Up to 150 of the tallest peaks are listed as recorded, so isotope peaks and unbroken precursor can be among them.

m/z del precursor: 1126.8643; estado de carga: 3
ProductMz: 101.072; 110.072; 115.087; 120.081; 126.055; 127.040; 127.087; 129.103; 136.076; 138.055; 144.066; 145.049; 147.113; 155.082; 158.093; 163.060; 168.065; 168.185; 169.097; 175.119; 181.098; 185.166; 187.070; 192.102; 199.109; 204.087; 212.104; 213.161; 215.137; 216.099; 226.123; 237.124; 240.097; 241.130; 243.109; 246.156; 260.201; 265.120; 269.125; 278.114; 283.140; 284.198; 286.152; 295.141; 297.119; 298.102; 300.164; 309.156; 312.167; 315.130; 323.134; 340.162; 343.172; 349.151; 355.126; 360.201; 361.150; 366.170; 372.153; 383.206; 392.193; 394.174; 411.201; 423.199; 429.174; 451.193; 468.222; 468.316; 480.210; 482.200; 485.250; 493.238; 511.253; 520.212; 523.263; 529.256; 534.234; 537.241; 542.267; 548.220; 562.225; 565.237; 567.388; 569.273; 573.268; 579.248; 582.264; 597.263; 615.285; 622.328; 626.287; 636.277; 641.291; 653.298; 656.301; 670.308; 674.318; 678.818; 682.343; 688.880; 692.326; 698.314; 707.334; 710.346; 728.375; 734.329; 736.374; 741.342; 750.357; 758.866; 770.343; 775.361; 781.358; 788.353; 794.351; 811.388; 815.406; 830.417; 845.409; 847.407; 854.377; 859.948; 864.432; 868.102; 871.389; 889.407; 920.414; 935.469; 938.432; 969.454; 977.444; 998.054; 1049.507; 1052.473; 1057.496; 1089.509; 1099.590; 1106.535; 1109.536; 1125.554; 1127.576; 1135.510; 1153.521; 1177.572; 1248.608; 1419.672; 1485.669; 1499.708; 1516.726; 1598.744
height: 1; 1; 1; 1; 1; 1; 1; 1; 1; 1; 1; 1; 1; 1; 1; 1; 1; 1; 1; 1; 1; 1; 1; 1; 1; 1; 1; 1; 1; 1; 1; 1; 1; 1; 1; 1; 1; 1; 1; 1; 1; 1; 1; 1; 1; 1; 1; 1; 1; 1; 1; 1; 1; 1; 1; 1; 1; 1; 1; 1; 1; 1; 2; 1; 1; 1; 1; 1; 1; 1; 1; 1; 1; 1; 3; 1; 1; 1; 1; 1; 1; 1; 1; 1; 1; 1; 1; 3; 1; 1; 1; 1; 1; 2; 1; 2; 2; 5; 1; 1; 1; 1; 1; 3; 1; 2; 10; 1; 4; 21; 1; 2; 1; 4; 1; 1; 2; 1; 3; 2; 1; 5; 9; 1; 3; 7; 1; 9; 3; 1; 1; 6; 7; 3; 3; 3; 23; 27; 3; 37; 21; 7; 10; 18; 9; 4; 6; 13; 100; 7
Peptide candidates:
* YTPPNTTYNTPAGGQGEIPGNAAGNAQGGVYNAR (0.90)
PTMs: none; Molecular formula: C144H216N44O51; Mass error: +1.5 ppm; Share of listed intensity explained: 62%; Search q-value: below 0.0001; Species: Toxoplasma gondii; Neutral mass: 3377.571 Da
What each peak is: y1 = 175.119 | y2 = 246.156 | y3 = 360.201 | y4 = 523.263 | y5 = 622.328 | y7 = 736.374 | y8 = 864.432 | y9 = 935.469 | y10 = 1049.507 | y11 = 1106.535 | y12 = 1177.572 | y13 = 1248.608 | y15 = 1419.672 | y15^2 = 710.346 | y16 = 1516.726 | y16^2 = 758.866 | y17^2 = 815.406 | b2 = 265.120 | b5 = 573.268 | b6 = 674.318 | b7 = 775.361 | b8 = 938.432 | b9 = 1052.473 | b10 = 1153.521 | y1-NH3 = 158.093 | y3-NH3 = 343.172 | y8-NH3 = 847.407 | y11-NH3 = 1089.509 | y16-NH3 = 1499.708 | y16-NH3^2 = 750.357 | b6-H2O = 656.301 | b8-H2O = 920.414 | b10-H2O = 1135.510 | a2 = 237.124 | int PG-CO = 127.087 | int PG = 155.082 | int PA = 169.097 | int TP-H2O = 181.098 | int GE = 187.070 | int TP = 199.109 | int PN = 212.104 | int NT = 216.099 | int GGQ = 243.109 | int PGN = 269.125 | int YN = 278.114 | int PAGG = 283.140 | int QGE-H2O = 297.119 | int PPN = 309.156 | int QGE = 315.130 | int PGNA = 340.162 | int YNA = 349.151 | int GQGE = 372.153 | int PAGGQ = 411.201 | int PAGGQG = 468.222 | int NTTY = 480.210 | int PPNTT = 511.253 | immonium Q = 101.072 | immonium Y = 136.076

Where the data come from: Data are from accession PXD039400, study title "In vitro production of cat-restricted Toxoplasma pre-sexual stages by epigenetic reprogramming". Species listed for the study: Homo sapiens and Toxoplasma gondii RH. Sample conditions: strain: RH AP2XII-1 mAID / AP2XI-2 mAID; material: infected human foreskin fibroblast cells; genotype: AP2XII-1 and AP2XI-2 conditional double knockdown (auxin-inducible degron); treatment: indole-3-acetic acid (AP2 depletion); time: 48 h; medium: DMEM with 10% fetal bovine serum. The digestion used trypsin. MS instrument: Q Exactive HF.